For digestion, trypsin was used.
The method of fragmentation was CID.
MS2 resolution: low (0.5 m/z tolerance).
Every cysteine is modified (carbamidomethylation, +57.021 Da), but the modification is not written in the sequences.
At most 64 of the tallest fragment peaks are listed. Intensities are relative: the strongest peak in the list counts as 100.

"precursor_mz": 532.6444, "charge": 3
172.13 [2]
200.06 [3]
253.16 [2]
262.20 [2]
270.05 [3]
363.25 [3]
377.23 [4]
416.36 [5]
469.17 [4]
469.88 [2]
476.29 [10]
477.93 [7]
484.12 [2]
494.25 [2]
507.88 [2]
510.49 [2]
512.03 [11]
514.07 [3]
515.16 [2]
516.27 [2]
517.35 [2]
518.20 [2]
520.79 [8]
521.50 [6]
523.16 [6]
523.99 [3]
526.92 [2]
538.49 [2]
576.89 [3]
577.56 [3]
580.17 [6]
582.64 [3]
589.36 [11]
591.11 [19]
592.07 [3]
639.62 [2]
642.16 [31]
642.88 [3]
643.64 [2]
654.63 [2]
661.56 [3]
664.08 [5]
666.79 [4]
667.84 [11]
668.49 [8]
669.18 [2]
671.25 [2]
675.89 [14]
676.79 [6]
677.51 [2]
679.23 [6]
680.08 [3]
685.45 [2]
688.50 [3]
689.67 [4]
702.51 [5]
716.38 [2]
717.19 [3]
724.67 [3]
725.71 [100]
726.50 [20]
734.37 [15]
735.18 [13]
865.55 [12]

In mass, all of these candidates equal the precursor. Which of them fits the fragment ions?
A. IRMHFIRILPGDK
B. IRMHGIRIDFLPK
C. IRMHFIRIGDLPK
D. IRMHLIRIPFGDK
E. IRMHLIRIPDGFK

A fits best. Per candidate, the matched b and y ions number 12 for A, 6 for B, 8 for C, 10 for D and 7 for E.

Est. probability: 99%
Peak labels: y4 416.36, y10-H2O++ 589.36, b9++ 591.11, y6 642.16, y11++ 664.08, b11++ 667.84, b12++ 725.71